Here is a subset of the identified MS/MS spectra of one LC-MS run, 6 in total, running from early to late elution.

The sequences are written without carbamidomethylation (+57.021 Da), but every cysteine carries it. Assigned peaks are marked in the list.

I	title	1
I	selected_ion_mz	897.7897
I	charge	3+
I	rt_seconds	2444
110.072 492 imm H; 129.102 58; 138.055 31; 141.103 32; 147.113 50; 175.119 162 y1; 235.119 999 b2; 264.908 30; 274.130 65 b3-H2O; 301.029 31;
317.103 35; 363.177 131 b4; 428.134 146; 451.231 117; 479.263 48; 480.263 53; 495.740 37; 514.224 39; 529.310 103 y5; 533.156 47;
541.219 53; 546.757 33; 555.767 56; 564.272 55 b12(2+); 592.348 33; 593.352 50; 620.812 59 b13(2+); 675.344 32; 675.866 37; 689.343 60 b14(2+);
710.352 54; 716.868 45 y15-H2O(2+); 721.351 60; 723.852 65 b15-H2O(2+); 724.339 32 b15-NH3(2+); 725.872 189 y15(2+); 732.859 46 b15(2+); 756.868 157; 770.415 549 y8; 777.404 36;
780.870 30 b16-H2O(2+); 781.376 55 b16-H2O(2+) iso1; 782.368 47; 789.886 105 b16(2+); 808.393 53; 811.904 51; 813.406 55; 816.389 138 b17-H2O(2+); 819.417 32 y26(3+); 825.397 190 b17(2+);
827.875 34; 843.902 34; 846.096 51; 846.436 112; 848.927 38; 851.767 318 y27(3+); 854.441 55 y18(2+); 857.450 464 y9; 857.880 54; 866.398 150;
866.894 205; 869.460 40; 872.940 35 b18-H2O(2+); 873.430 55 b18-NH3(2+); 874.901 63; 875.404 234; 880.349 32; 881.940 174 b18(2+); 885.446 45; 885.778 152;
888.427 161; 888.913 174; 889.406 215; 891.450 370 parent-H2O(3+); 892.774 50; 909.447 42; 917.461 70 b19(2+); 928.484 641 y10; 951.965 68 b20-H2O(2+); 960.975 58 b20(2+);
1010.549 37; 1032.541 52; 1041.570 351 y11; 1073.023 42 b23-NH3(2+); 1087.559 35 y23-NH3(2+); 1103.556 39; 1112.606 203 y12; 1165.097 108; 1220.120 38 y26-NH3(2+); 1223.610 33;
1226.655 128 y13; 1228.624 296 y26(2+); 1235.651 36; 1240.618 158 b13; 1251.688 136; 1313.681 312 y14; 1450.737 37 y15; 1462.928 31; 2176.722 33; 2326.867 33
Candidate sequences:
1. HPGAHQGNLASGLHSNAIASPGSPSLGR isolated at M+1 | 90%
Modified residues: none
Chemical formula: C113H180N40O37
Protein match: Tensin-1 (TNS1, Q9HBL0)
Order taken from the database: G3-A4, H5-A10, S11-G12, P21-S23, P24-G27

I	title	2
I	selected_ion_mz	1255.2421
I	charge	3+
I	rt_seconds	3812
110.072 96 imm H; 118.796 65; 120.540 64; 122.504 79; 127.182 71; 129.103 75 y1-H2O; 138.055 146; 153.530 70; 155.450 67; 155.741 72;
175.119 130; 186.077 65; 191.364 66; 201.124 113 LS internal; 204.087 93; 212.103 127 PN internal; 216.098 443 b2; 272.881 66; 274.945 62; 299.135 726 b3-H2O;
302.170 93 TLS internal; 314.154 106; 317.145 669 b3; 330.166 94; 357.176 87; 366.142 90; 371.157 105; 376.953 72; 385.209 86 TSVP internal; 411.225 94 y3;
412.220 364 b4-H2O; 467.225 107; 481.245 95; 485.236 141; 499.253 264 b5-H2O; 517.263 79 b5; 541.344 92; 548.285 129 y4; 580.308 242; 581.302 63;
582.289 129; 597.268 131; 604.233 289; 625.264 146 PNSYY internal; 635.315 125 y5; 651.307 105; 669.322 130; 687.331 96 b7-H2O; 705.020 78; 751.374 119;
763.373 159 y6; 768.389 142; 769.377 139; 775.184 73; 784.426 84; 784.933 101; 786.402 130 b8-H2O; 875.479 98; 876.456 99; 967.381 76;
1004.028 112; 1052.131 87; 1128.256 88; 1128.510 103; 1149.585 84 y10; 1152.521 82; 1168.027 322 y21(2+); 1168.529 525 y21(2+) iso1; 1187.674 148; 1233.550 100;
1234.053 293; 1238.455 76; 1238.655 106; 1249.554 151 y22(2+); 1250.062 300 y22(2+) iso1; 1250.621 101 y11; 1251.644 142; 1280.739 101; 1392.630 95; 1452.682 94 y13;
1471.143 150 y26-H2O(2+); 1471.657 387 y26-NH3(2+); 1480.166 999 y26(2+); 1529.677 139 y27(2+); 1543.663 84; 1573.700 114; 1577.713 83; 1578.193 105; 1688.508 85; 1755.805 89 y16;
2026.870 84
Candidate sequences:
1. TNTLSTSVPNSYYPDETHTMASDTSSLVQSHTYK isolated at M+1 | 90%
Modified residues: none
Chemical formula: C160H244N42O61S
Protein match: Receptor-type tyrosine-protein phosphatase mu (PTPRM, P28827)
Order taken from the database: T1-N2, L4-S5, T6-S7, P9-Y12, P14-H18, T19-A21, S22-D23, S25-V28, T32-K34

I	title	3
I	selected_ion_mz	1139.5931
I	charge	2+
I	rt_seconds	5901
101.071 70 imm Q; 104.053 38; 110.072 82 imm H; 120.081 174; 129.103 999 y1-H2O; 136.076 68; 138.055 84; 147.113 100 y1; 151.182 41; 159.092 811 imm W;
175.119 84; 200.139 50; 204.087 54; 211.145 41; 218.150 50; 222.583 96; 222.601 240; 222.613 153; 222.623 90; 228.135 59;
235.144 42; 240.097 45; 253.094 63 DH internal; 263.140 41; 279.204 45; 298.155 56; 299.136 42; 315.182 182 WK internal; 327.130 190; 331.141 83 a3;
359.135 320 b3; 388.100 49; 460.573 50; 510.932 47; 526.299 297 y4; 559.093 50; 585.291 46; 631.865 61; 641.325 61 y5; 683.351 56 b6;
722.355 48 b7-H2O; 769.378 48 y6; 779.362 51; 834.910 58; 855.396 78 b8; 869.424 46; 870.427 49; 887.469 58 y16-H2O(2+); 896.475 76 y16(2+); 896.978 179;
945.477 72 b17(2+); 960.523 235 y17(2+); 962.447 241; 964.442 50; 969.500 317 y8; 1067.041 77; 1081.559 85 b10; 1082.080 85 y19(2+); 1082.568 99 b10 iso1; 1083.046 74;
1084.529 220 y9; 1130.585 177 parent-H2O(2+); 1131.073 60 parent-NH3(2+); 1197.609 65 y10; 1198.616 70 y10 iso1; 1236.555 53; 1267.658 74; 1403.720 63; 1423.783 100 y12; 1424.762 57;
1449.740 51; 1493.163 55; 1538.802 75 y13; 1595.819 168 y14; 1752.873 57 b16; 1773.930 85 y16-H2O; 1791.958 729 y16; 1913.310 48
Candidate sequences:
1. N[+0.9840]GWKPVGDLLIDSLQDHIEK | 99%
Modified residues: deamidation on N1
Chemical formula: C102H160N26O33
Protein match: Utrophin (UTRN, P46939)
Order taken from the database: G2-W3, P5-V6, S13-L14, I18-E19

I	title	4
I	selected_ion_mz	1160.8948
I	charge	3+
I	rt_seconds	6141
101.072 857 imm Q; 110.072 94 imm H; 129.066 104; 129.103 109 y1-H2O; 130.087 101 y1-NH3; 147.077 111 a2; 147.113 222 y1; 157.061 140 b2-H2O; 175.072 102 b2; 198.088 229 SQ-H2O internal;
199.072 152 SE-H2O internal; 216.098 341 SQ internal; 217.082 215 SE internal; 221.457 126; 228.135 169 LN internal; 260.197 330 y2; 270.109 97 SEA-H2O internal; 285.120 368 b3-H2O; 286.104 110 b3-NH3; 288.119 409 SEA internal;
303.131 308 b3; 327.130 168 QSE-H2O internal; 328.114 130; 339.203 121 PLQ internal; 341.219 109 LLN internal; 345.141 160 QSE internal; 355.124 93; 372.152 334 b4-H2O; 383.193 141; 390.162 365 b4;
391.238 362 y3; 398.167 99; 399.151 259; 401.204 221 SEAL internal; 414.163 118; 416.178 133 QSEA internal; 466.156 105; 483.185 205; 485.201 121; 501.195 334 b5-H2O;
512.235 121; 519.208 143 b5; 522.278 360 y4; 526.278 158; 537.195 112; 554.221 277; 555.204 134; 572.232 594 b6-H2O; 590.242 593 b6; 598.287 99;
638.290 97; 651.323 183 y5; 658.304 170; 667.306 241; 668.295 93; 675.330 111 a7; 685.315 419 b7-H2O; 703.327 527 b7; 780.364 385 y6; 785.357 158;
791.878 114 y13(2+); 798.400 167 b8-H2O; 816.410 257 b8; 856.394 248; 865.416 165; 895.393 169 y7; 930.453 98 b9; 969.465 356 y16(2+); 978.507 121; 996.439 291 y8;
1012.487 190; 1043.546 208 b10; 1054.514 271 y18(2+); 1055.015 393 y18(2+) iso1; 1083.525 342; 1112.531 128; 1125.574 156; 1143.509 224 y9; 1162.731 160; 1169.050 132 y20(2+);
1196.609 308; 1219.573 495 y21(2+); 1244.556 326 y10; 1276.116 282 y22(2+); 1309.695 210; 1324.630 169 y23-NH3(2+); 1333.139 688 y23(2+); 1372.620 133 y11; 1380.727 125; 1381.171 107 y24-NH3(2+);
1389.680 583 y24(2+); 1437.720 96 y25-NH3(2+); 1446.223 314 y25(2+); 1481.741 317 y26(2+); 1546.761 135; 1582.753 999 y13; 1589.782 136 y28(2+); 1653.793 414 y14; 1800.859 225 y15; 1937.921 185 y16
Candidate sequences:
1. SSQSEALLNITNN[+0.9840]GIHFAPLQTFTDEEMMIK | 85%
2. SSQSEALLNITN[+0.9840]NGIHFAPLQTFTDEEMMIK | 15%
Modified residues: deamidation on N13
Chemical formula: C151H238N38O52S2
Protein match: Short/branched chain specific acyl-CoA dehydrogenase, mitochondrial (ACADSB, P45954)
Order taken from the database: N12-N13, G14-I15, P19-L20

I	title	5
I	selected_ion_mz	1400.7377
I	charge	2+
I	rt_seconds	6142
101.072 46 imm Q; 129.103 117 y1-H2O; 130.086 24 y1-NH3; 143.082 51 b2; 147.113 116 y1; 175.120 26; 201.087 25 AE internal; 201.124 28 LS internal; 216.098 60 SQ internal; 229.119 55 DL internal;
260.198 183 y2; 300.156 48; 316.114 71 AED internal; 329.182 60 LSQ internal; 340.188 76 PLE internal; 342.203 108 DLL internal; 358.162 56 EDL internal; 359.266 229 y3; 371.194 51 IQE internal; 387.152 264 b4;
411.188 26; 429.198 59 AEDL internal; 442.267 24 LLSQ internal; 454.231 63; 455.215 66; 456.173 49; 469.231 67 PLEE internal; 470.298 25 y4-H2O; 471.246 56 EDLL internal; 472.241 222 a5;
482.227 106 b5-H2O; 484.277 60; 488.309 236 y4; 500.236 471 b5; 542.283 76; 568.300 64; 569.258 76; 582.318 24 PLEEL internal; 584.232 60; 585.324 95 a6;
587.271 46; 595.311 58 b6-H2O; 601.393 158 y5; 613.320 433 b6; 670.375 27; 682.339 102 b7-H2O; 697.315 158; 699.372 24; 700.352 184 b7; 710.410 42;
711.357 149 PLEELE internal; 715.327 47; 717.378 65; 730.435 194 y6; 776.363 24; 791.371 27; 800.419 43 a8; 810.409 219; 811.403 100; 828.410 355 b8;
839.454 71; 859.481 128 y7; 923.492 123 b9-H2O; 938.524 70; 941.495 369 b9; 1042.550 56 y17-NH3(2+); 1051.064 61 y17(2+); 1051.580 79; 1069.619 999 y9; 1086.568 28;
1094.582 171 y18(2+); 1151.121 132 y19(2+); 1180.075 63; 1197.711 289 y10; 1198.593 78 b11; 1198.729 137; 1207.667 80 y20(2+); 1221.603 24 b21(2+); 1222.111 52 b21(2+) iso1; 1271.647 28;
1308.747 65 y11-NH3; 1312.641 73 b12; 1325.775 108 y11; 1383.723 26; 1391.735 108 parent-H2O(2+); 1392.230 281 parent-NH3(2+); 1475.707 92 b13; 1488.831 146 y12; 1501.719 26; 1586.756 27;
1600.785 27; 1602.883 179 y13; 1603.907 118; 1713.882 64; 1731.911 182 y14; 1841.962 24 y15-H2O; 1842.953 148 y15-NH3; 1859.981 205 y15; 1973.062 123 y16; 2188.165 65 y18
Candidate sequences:
1. AAEDLLSQIQENYQKPLEELEVLK | 99%
Modified residues: none
Chemical formula: C124H202N30O43
Protein match: Laminin subunit alpha-1 (LAMA1, P25391)
Order taken from the database: E3-D4, P16-L17

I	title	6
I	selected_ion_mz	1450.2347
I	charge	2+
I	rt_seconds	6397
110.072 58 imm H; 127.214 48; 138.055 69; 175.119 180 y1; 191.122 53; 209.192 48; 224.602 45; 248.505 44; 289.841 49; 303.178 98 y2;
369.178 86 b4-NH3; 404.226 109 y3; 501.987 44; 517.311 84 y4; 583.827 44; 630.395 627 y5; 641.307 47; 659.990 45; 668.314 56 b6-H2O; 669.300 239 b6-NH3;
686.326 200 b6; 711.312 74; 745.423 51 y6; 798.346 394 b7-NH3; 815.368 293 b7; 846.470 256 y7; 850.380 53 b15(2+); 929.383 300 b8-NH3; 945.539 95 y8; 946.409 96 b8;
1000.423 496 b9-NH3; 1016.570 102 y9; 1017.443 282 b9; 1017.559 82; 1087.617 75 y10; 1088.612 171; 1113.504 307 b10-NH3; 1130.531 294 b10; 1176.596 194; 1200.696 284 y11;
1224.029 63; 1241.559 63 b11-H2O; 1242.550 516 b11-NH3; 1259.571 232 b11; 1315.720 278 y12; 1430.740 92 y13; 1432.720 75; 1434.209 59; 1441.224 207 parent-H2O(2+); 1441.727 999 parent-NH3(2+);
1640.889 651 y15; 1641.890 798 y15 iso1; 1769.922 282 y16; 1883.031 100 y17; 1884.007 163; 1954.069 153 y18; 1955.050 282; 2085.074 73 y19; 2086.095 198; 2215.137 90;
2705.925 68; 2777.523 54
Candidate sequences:
1. QGSLYHEMAIEPLDDIAAVTDILTQR | 99%
Modified residues: none
Chemical formula: C126H203N33O43S
Protein match: Rhotekin (RTKN, Q9BST9)
Order taken from the database: Q1-H6, P12-L13

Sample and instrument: The sample is from Homo sapiens. Conditions of this sample: material: kidney tissue; method: LC-MS/MS, Q Exactive HF. The proteins had been digested by trypsin. Dissociation method: HCD.